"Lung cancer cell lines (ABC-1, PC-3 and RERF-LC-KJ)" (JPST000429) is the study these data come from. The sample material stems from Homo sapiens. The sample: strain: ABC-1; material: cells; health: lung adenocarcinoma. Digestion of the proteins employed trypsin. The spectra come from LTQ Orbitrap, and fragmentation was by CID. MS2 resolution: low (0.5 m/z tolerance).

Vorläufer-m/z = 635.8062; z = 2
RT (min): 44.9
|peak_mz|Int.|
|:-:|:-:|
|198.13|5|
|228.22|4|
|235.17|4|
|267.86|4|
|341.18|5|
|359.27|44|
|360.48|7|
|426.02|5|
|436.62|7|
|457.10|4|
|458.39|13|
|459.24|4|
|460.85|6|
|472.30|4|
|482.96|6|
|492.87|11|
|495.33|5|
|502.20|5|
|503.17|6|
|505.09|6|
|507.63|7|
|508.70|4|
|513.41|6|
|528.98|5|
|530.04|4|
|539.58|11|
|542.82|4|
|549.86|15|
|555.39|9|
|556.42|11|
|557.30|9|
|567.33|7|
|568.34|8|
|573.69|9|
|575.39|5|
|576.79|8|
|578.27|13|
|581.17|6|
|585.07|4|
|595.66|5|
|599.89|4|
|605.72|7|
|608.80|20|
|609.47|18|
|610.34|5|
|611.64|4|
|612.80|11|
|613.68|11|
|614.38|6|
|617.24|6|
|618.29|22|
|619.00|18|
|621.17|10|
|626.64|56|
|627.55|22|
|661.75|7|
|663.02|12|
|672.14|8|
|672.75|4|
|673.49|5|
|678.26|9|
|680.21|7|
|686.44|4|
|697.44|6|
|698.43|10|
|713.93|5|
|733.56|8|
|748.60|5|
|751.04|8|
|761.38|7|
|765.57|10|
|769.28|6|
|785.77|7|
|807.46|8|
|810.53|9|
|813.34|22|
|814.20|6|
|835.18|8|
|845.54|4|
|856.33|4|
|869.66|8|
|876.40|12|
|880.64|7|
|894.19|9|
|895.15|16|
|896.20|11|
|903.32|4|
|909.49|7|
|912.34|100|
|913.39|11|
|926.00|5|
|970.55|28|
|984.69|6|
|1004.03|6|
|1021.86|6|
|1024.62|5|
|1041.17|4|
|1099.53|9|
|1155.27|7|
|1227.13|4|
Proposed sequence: DFYSSNVVPDK (high)
Modified residues: none; Theoretical neutral mass: 1269.5877 Da; Precursor mass error: +8.0 ppm; Explained intensity: 30%; Cleavages seen: 5 of 10; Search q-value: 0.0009; Precursor neutral mass: 1269.598 Da; Order taken from the database: F2-Y3, S5-V7, P9-K11
Peak identities: 359.27 [y3+], 458.39 [y4+], 845.54 [y8+], 578.27 [y10++], 513.41 [b4+], 813.34 [b7+], 912.34 [b8+], 341.18 [y3-H2O+], 495.33 [b4-H2O+], 235.17 [a2+], 626.64 [prec-H2O++], 459.24 [y4+ iso1], 814.20 [b7+ iso1], 913.39 [b8+ iso1]